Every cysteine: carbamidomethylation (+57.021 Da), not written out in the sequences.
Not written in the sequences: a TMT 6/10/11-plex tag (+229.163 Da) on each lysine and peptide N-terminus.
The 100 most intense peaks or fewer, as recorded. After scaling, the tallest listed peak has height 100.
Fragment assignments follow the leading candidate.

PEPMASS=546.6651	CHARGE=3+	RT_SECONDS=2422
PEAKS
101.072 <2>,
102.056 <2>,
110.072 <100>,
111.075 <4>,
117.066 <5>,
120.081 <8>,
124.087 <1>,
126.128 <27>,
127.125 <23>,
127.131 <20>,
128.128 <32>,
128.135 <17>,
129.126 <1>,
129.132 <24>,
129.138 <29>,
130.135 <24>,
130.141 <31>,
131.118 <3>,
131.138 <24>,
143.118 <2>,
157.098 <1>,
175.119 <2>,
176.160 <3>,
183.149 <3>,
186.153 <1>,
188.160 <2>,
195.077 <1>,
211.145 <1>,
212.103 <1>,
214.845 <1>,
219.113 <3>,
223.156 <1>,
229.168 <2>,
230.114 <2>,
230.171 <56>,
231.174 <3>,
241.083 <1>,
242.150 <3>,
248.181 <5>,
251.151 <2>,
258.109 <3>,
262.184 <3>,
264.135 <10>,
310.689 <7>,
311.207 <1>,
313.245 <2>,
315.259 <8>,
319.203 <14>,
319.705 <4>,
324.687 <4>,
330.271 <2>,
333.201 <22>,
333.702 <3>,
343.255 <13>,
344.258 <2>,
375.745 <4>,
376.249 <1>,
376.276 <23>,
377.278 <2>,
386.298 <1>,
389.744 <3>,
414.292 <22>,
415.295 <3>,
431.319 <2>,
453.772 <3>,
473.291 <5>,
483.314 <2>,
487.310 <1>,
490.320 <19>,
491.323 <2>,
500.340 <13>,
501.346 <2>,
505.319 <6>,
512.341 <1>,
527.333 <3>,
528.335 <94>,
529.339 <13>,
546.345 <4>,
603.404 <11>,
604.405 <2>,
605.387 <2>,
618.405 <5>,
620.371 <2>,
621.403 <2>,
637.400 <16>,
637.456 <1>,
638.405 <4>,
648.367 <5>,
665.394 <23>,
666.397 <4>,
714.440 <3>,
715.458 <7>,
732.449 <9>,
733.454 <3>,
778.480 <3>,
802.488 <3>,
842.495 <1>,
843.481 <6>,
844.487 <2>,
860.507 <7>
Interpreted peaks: 110.07 (imm. H), 528.34 (b3), 230.17 (tag ion), 128.13 (reporter), 130.14 (reporter), 129.14 (reporter), 126.13 (reporter), 130.14 (reporter), 129.13 (reporter), 131.14 (reporter), 127.13 (reporter), 665.39 (b4), 376.28 (y1), 333.20 (b4(2+)), 414.29 (b2), 127.13 (reporter), 490.32 (y2), 128.14 (reporter), 637.40 (a4), 500.34 (a3), 529.34 (b3+i), 343.26 (b1), 603.40 (y3), 732.45 (y4), 315.26 (a1), 860.51 (y5), 843.48 (y5-NH3), 648.37 (y9(2+)), 473.29 (y2-NH3), 638.41 (a4+i), 324.69 (b4-NH3(2+)), 111.08 (imm. H+i), 666.40 (b4+i), 733.45 (y4+i), 231.17 (tag ion+i), 242.15 (int LQ), 453.77 (b6(2+)), 778.48 (b5), 714.44 (y4-H2O), 389.74 (b5(2+)), 258.11 (int QE), 415.30 (b2+i), 333.70 (b4(2+)+i), 604.41 (y3+i), 251.15 (int HL), 101.07 (imm. Q), 844.49 (y5-NH3+i), 491.32 (y2+i), 230.11 (int QE-CO), 377.28 (y1+i), 102.06 (imm. E), 344.26 (b1+i), 501.35 (a3+i), 842.50 (y5-H2O), 223.16 (int HL-CO), 386.30 (a2), 129.13 (reporter)
Peptide matches:
* IANHLQELNK | near certain, 99%
Calculated mass: 1636.9666 Da; Share of listed intensity explained: 85%; Cleavages seen: 9 of 9; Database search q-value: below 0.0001; Protein match: BAG family molecular chaperone regulator 1 (Bag1, Q60739); Organism: Mus musculus; Precursor neutral mass: 1636.973 Da; Residues whose order the peaks leave open: none

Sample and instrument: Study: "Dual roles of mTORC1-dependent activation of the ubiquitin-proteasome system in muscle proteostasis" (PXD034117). Organism(s): Mus musculus. Proteolysis: trypsin. The instrument used was Q Exactive HF.